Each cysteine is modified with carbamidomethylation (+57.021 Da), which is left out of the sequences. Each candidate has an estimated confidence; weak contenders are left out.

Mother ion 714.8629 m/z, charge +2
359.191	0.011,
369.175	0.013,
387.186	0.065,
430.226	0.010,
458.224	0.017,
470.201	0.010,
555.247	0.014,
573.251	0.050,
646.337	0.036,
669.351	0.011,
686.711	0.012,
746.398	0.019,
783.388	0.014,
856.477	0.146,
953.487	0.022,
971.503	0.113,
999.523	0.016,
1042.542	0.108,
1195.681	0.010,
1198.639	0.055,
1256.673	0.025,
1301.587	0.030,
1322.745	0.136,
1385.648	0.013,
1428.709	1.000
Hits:
#1 DGK[+86.0368]ADPLGLEAEK (confidence 0.90)
PTMs: hydroxyisobutyrylation on K3
Molecular formula: C61H101N15O24
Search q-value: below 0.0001
From protein: Cytosolic 10-formyltetrahydrofolate dehydrogenase (Aldh1l1, Q8R0Y6)
Organism: Mus musculus
Measured neutral mass: 1427.711 Da
Annotation: 359.191 [a3], 369.175 [b3-18], 387.186 [b3], 430.226 [a4], 458.224 [b4], 573.251 [b5], 646.337 [y6], 783.388 [b7], 856.477 [y8], 953.487 [b9], 971.503 [y9], 1042.542 [y10], 1256.673 [y11]

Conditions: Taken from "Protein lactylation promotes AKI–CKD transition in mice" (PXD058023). Biological source: Mus musculus. Experimental condition: material: kidney. The digesting enzyme was trypsin. Instrument of acquisition: timsTOF Pro. The software merged each recognised isotope cluster into one peak at charge 1.